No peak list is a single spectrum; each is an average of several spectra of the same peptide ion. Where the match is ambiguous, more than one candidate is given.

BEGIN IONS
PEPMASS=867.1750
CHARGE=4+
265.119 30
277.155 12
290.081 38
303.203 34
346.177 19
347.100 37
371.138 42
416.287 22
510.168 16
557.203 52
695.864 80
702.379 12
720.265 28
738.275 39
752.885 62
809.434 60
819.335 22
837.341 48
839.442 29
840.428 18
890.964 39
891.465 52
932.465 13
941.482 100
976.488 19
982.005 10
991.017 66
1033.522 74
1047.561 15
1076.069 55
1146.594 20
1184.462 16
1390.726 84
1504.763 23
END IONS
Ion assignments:
303.203	y3+ +VGK
416.287	y4+ +I
702.379	y7+ +NGD
839.442	y8+ +H
976.488	y9+ +H
1033.522	y10+ +G
1146.594	y11+ +I
1390.726	y13+ +PF
695.864	y13++
1504.763	y14+ +N
752.885	y14++
809.434	y15++ +L
890.964	y16++ +Y
941.482	y17++ +T
991.017	y18++ +V
1047.561	y19++ +I
1076.069	y20++ +G
738.275	b6+
837.341	b7+ +V
932.465	y17-H2O++
982.005	y18-H2O++
371.138	b3-H2O+
557.203	b5-H2O+
720.265	b6-H2O+
819.335	b7-H2O+
1184.462	b10-H2O+
265.119	int. TY
277.155	int. YL
290.081	int. C(cam)E
347.100	int. C(cam)EG
510.168	int. C(cam)EGY
891.465	y16++ isotope
Putative peptide: EVC(cam)EGYVYN(deam)SIGIVTYLNPFIGHHNGDIVGK 99%
Elemental formula: C157H233N39O48S; Calculated mass: 3464.6711 Da; Backbone bonds with an ion: 17 of 30; Residues the ladder does not order: E1-Y6, Y8-I11, P19-F20, N25-D27, V29-K31

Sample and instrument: Biological source: Escherichia coli. Fragment ions were generated by HCD.